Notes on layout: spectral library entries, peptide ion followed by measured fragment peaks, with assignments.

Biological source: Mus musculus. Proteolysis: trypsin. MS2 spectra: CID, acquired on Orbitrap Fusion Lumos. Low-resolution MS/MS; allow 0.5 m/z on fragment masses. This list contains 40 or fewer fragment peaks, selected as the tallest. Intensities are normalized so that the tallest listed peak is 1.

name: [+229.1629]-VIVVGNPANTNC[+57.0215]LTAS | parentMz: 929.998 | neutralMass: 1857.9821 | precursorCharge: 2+
#质荷比	相对强度	归属
328.96	0.02
442.20	0.06	b2+
541.29	0.07	b3+
640.34	0.10	b4+
689.29	0.04
734.80	0.09
745.85	0.10
763.31	0.12
766.38	0.02	y7+
782.40	0.03
791.30	0.06
804.95	0.19
811.54	0.27	b6+
813.85	0.07
824.14	0.05
833.03	0.18
841.89	0.13
859.63	0.10
861.43	1.00
868.43	0.67
870.18	0.06
880.22	0.04	y8+
899.09	0.03
902.76	0.04
908.40	0.06	b7+
909.11	0.09
912.18	0.11
913.18	0.02
920.93	0.11	prec-H2O++
979.48	0.07	b8+
1030.23	0.02
1048.40	0.14	y10+
1093.40	0.06	b9+
1185.20	0.03
1194.43	0.07
1219.19	0.04
1298.41	0.07
1308.33	0.03
1318.27	0.03
1417.20	0.03
END
Estimated probability: 0.99